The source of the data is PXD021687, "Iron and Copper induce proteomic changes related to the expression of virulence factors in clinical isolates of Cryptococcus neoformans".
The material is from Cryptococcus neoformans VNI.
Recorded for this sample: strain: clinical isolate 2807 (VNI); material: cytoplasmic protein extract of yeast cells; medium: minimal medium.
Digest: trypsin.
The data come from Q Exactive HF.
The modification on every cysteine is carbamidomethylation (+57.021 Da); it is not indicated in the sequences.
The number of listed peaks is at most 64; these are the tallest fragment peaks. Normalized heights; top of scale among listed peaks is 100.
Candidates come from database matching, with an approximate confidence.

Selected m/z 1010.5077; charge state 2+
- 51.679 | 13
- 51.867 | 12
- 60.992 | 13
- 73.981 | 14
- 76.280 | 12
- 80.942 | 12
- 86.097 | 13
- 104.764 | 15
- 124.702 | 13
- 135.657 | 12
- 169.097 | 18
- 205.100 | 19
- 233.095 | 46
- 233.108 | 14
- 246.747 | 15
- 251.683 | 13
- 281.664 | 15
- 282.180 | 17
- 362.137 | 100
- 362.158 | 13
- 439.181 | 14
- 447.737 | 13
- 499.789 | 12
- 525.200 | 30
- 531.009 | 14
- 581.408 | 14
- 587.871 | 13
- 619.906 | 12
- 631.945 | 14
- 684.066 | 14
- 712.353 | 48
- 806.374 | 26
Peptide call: TMEYPALPEVIDQTSGLR
P(correct): 60%
Other possibilities: other (prob. 40%)
Neutral mass: 2019.001 Da
Peak annotations:
- 51.679 | 13 "?"
- 51.867 | 12 "?"
- 60.992 | 13 "?"
- 73.981 | 14 "?"
- 76.280 | 12 "?"
- 80.942 | 12 "?"
- 86.097 | 13 "imm(L/I)"
- 104.764 | 15 "?"
- 124.702 | 13 "?"
- 135.657 | 12 "?"
- 169.097 | 18 "?"
- 205.100 | 19 "a2"
- 233.095 | 46 "b2"
- 233.108 | 14 "?"
- 246.747 | 15 "?"
- 251.683 | 13 "?"
- 281.664 | 15 "?"
- 282.180 | 17 "internal-PAL"
- 362.137 | 100 "b3"
- 362.158 | 13 "?"
- 439.181 | 14 "?"
- 447.737 | 13 "?"
- 499.789 | 12 "?"
- 525.200 | 30 "b4"
- 531.009 | 14 "?"
- 581.408 | 14 "?"
- 587.871 | 13 "?"
- 619.906 | 12 "?"
- 631.945 | 14 "?"
- 684.066 | 14 "?"
- 712.353 | 48 "?"
- 806.374 | 26 "b7"